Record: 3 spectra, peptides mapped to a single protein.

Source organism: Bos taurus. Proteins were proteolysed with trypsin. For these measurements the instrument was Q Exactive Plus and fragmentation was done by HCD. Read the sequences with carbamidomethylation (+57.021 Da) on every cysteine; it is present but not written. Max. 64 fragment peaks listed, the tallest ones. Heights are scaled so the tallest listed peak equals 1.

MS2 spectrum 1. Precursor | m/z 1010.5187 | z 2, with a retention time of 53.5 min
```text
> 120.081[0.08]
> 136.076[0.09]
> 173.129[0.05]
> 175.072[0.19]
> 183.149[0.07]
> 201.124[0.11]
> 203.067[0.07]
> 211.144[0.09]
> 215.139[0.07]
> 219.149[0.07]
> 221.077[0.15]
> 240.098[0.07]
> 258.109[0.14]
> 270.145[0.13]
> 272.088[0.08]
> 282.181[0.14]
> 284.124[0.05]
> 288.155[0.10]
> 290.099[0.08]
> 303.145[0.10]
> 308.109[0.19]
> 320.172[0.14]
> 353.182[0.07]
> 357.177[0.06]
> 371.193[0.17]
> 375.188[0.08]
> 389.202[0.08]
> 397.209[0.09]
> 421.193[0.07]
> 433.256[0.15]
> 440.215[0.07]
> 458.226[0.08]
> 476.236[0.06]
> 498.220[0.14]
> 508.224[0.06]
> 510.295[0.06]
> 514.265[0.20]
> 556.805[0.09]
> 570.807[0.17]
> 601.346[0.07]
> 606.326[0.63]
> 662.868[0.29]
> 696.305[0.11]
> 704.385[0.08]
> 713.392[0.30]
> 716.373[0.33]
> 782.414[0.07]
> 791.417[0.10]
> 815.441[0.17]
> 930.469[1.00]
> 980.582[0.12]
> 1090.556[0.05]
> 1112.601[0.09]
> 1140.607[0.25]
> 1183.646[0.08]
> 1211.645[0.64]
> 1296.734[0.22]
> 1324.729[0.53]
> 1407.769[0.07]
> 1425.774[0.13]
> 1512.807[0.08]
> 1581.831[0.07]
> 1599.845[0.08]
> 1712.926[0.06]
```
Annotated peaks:
930.469	b8
1211.645	b11
606.326	b11++
1324.729	b12
716.373	b6
713.392	b13++
662.868	b12++
1140.607	b10
1296.734	a12
514.265	b9++
308.109	y3
175.072	int. SS
815.441	b7
570.807	b10++
433.256	b3
221.077	y2
282.181	int. IPA
498.220	int. PADVD
320.172	b2
1425.774	b13
270.145	int. SSL-H2O
201.124	int. SL
696.305	y7
288.155	int. SSL
303.145	b2-NH3
791.417	b15-H2O++
211.144	int. IP
136.076	Y immonium
397.209	int. IPAD
389.202	int. ITSS
1183.646	a11
290.099	y3-H2O
375.188	int. SSLS
1512.807	b14
704.385	b13-H2O++
1599.845	b15
1581.831	b15-H2O
183.149	int. IP-CO
215.139	int. IT
421.193	y4
601.346	b5
203.067	y2-H2O
1407.769	b13-H2O
508.224	y5
1712.926	b16
284.124	int. PAD
1090.556	y11
173.129	int. SL-CO
What it could be:
- YRIPADVDPLAITSSLSSD: secure

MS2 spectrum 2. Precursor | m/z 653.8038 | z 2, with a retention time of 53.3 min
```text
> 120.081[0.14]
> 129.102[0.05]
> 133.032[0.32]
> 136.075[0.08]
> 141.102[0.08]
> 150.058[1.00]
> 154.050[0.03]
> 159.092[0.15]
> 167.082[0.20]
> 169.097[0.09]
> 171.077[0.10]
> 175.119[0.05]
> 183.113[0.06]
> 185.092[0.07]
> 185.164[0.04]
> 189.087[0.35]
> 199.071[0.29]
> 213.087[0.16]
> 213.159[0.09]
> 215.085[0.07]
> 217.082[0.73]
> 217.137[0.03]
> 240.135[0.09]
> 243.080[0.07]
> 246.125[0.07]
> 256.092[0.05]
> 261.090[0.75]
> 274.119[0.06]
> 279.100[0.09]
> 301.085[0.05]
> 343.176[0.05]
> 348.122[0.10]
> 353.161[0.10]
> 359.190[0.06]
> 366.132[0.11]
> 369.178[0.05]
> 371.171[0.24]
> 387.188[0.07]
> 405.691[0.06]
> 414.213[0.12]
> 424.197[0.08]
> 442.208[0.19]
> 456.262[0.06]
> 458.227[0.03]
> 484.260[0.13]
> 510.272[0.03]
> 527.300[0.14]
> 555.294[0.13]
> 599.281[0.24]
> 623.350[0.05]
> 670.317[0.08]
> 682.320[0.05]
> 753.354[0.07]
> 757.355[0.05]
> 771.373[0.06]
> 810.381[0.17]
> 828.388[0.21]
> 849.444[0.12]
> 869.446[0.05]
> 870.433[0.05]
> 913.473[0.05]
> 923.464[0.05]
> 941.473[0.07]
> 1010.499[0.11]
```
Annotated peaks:
150.058	y1
261.090	y2-H2O
217.082	int. DT
189.087	int. DT-CO
199.071	int. DT-H2O
599.281	int. PSWID
371.171	int. PSW
828.388	b8
167.082	int. PS-H2O
442.208	b4
810.381	b8-H2O
159.092	W immonium
527.300	a5
555.294	b5
414.213	a4
366.132	y3
1010.499	b10-H2O
348.122	y3-H2O
353.161	int. PSW-H2O
279.100	y2
169.097	b2
141.102	a2
424.197	b4-H2O
670.317	b6
753.354	b7-H2O
246.125	int. SW-CO
387.188	int. IDTG
185.092	int. PS
941.473	b9
771.373	b7
359.190	int. TGLS
274.119	int. SW
923.464	b9-H2O
913.473	a9
What it could be:
- APSWIDTGLSEM: secure

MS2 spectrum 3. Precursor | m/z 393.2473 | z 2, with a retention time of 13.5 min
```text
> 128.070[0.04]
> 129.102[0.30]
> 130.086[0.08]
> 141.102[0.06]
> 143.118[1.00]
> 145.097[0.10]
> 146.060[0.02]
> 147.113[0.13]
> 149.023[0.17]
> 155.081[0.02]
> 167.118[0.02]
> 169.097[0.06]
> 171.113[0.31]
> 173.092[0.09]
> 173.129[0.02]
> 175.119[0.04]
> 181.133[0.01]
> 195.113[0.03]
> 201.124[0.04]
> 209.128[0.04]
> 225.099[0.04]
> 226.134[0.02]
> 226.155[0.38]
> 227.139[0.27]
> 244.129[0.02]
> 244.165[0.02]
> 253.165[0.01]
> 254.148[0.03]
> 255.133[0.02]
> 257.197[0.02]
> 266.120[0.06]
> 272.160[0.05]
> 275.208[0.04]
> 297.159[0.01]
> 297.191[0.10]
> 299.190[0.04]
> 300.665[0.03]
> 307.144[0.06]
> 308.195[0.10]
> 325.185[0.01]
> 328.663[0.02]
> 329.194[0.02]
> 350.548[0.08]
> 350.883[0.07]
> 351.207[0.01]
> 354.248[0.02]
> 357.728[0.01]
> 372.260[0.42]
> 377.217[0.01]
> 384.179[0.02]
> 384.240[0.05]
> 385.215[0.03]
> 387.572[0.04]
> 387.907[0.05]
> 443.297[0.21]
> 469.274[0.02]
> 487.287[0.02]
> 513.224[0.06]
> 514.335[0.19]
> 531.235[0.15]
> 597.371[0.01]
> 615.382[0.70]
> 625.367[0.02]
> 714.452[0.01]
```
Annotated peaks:
143.118	a2
615.382	y6
372.260	y3
226.155	int. PK
171.113	b2
129.102	y1-H2O
443.297	y4
514.335	y5
147.113	y1
297.191	int. APK
145.097	int. TA-CO
308.195	y6++
173.092	int. TA
130.086	y1-NH3
141.102	int. AP-CO
169.097	int. AP
272.160	b3
384.240	precursor-H2O++
201.124	int. VT
275.208	y2
299.190	y6-H2O++
254.148	b3-H2O
354.248	y3-H2O
244.129	int. TAA
155.081	int. TA-H2O
173.129	int. VT-CO
244.165	a3
257.197	y2-H2O
714.452	y7
357.728	y7++
325.185	b4-H2O
597.371	y6-H2O
What it could be:
- AVTAAPKK: secure

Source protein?
Alpha-crystallin B chain (CRYAB, P02510).

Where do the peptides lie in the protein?
APSWIDTGLSEM (57-68), YRIPADVDPLAITSSLSSD (122-140), AVTAAPKK (168-175).

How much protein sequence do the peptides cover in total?
Out of 175 residues, 39; that is 22%.